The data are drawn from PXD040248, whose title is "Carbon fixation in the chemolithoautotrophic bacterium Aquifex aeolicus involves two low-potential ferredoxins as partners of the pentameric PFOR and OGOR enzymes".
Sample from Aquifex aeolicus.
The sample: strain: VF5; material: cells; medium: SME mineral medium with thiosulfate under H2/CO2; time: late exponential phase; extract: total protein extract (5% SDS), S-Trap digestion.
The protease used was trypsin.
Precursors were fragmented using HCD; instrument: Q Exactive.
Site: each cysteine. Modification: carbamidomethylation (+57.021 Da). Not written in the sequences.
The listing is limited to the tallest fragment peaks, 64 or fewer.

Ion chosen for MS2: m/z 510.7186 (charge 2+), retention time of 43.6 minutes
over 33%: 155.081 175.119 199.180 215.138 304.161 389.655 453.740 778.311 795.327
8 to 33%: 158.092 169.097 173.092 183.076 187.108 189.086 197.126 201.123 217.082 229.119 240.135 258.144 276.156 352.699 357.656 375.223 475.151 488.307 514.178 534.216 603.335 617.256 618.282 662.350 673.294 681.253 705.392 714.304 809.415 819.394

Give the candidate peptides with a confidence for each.
ELPM[Oxidation]DDER, 0.99

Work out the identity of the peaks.
y1+ 175.119
y2+ 304.161
y4+ 534.216
y5+ 681.253
y6+ 778.311
y6++ 389.655
y1-NH3+ 158.092
y5-CH4SO+ 617.256
y6-CH4SO+ 714.304
y6-CH4SO++ 357.656
a2+ 215.138
int. PM[Oxidation]DD 475.151

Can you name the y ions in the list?
y1, y2, y4, y5 and y6.

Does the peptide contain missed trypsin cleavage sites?
Zero.

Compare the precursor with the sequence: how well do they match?
Computed m/z 510.7188, giving -0.3 ppm error.

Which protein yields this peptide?
Probable cytosol aminopeptidase (pepA, O67868), residues 406 to 413.